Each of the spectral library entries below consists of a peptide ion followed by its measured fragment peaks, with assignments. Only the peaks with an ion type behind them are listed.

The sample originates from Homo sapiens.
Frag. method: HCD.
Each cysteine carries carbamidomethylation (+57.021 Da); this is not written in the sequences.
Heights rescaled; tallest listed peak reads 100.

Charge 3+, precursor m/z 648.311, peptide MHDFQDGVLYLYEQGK
110.07 3 immonium H
129.10 7 y1-H2O
136.08 81 immonium Y
204.14 8 y2
241.11 4 a2
249.16 48 LY-CO internal
269.11 23 b2
277.16 40 LY internal
293.11 9 YE internal
314.18 10 y3-H2O
315.17 27 y3-NH3
332.19 27 y3
384.14 11 b3
421.18 7 YEQ internal
443.23 9 y4-H2O
461.24 29 y4
531.21 7 b4
624.30 100 y5
659.27 9 b5
737.39 79 y6
774.29 9 b6
831.31 72 b7
900.45 68 y7
902.39 10 a8
930.38 91 b8
1013.54 40 y8
1043.47 32 b9
1206.54 12 b10
Conf.: near certain

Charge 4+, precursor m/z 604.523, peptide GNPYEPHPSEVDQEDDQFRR
110.07 5 immonium H
136.08 5 immonium Y
155.05 13 b2-NH3
172.07 16 b2
175.12 13 y1
361.19 10 y5(2+)
390.17 16 PYE internal
540.91 31 y13(3+)
547.26 22 y8(2+)
561.76 39 y18(4+)
562.01 53 y18(4+) 13C
586.60 16 y14(3+)
618.95 20 y15(3+)
619.28 27 y15(3+) 13C
624.28 6 PYEPH internal
654.31 6 y10(2+)
716.32 10 y17(3+)
718.83 4 y11(2+)
748.67 30 y18(3+)
762.34 22 y12(2+)
801.87 4 y13-H2O(2+)
802.35 11 y13-NH3(2+)
810.87 100 y13(2+)
927.93 49 y15(2+)
Conf.: near certain

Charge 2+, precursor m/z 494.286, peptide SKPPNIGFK
120.08 2 immonium F
129.10 100 y1-H2O
130.09 3 y1-NH3
147.11 4 y1
171.11 5 IG internal
195.11 1 PP internal
198.12 9 b2-H2O
199.11 3 b2-NH3
200.14 1 NI-CO internal
212.10 5 PN internal
216.14 15 b2
228.13 2 NI internal
285.16 1 NIG internal
294.18 2 y2
309.16 7 PPN internal
325.19 2 PNI internal
338.20 4 y6(2+)
351.20 6 y3
382.21 2 PNIG internal
386.72 39 y7(2+)
422.24 8 PPNI internal
464.29 5 y4
479.26 4 PPNIG internal
529.28 3 PNIGF internal
561.31 3 y5-NH3
578.33 8 y5
626.33 7 PPNIGF internal
675.39 35 y6
772.44 95 y7
Conf.: near certain

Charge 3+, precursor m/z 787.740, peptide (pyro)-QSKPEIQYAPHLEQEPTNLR
110.07 20 immonium H
136.08 10 immonium Y
171.11 6 PT-CO internal
175.12 16 y1
199.11 8 PT internal
207.13 23 PH-CO internal
216.14 3 SK internal
227.11 41 PE internal
235.12 36 PH internal
242.15 5 IQ internal
251.15 4 HL internal
309.16 17 b3-H2O
327.17 7 b3
340.19 25 PEI internal
468.25 9 PEIQ internal
535.25 6 b5-H2O
553.27 17 b5
583.33 5 y5-NH3
600.35 100 y5
605.31 6 PHLEQ internal
631.32 8 PEIQY internal
638.35 7 a6
648.34 7 b6-H2O
666.35 15 b6
702.35 9 PEIQYA internal
712.38 4 y6-NH3
729.40 31 y6
734.36 6 PHLEQE internal
839.44 5 y7-H2O
840.43 15 y7-NH3
857.46 47 y7
968.48 9 y8-H2O
986.50 72 y8
1028.51 37 b9
1099.58 55 y9
1236.63 8 y10
1333.70 46 y11
Conf.: near certain

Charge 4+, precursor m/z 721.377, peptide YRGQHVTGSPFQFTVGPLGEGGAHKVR
110.07 79 immonium H
120.08 100 immonium F
136.07 77 immonium Y
155.08 33 GP internal
159.08 23 TG internal
173.13 24 VT-CO internal
175.12 26 y1
201.12 23 VT internal
245.13 22 PF internal
321.66 53 b5(2+)
371.19 32 b6(2+)
373.18 38 PFQ internal
421.71 23 b7(2+)
455.74 31 y9(2+)
484.74 40 b9-H2O(2+)
493.74 50 b9(2+)
560.81 64 y11(2+)
589.32 97 y12(2+)
615.81 37 b11(2+)
638.86 28 y13(2+)
642.30 56 b5
679.83 58 b12(2+)
680.33 72 b12(2+) 13C
689.38 39 y14(2+)
724.42 55 y7
741.38 35 b6
753.36 27 b13(2+)
794.88 31 b14-H2O(2+)
900.47 25 y17(2+)
910.48 61 y9
949.00 27 y18(2+)
968.47 31 b9-H2O
986.48 40 b9
1120.61 41 y11
1177.64 62 y12
1276.70 23 y13
Conf.: near certain